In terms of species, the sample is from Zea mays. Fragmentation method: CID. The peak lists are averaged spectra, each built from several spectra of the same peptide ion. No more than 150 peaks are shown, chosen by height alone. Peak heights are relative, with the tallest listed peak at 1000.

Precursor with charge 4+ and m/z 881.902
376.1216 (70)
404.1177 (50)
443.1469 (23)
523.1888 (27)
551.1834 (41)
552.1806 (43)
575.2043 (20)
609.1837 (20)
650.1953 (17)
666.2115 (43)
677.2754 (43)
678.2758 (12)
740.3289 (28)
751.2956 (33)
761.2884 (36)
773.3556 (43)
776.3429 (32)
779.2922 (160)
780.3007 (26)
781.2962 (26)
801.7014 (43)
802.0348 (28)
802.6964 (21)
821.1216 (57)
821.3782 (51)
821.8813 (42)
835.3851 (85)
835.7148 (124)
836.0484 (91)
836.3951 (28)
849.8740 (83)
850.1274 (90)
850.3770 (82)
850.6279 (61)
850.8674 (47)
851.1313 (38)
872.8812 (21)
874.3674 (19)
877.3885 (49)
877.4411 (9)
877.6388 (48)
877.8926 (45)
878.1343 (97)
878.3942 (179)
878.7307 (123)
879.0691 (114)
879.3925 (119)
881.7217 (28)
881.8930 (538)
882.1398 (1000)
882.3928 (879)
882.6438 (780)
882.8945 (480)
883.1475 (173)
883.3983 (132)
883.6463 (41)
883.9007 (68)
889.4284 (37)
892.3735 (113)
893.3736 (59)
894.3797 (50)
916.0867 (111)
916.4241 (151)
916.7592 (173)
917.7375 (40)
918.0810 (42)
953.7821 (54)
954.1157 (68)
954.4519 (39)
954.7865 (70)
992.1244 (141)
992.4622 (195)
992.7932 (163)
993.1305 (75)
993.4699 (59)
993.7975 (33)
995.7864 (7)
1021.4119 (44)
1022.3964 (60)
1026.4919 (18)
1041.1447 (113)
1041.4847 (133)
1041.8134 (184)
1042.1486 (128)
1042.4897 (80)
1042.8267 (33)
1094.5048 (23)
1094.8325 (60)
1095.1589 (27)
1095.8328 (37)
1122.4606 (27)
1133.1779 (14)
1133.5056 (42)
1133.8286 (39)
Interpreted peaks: 677.2754 y(6); 776.3429 y(7); 889.4284 y(8); 1026.4919 y(9); 801.7014 y(22)+++; 835.3851 y(23)+++; 878.3942 y(24)+++; 916.0867 y(25)+++; 953.7821 y(26)+++; 992.1244 y(27)+++; 821.1216 y(29)++++; 849.8740 y(30)++++; 404.1177 b(4); 551.1834 b(5); 666.2115 b(6); 779.2922 b(7); 892.3735 b(8); 1021.4119 b(9); 1122.4606 b(10); 761.2884 b(7)-H2O; 874.3674 b(8)-H2O; 376.1216 a(4); 523.1888 a(5); 751.2956 a(7); 877.3885 precursor-H2O++++; 877.6388 precursor-NH3++++; 881.8930 precursor++++; 678.2758 y(6) isotope; 780.3007 b(7) isotope; 781.2962 b(7) 2nd isotope; 802.0348 y(22)+++ isotope; 821.3782 y(29)++++ isotope; 835.7148 y(23)+++ isotope; 836.0484 y(23)+++ 2nd isotope; 836.3951 y(23)+++ 3rd isotope; 850.1274 y(30)++++ isotope; 850.3770 y(30)++++ 2nd isotope; 850.6279 y(30)++++ 3rd isotope; 877.8926 precursor-NH3++++ isotope; 878.1343 precursor-NH3++++ 2nd isotope; 878.7307 y(24)+++ isotope; 879.0691 y(24)+++ 2nd isotope; 879.3925 y(24)+++ 3rd isotope; 882.1398 precursor++++ isotope; 882.3928 precursor++++ 2nd isotope; 882.6438 precursor++++ 3rd isotope; 893.3736 b(8) isotope; 894.3797 b(8) 2nd isotope; 916.4241 y(25)+++ isotope; 916.7592 y(25)+++ 2nd isotope; 954.1157 y(26)+++ isotope; 954.4519 y(26)+++ 2nd isotope; 954.7865 y(26)+++ 3rd isotope; 992.4622 y(27)+++ isotope; 992.7932 y(27)+++ 2nd isotope; 993.1305 y(27)+++ 3rd isotope
Ranked matches:
1. GADC[Carbamidomethyl]FDLLETSSDEEGRPVYSVAHLVSDADNR, very likely, 90%
PTMs: carbamidomethylation on C4; Formula: C147H226N42O57S; Intensity explained: 74%; Bond coverage: 13 of 31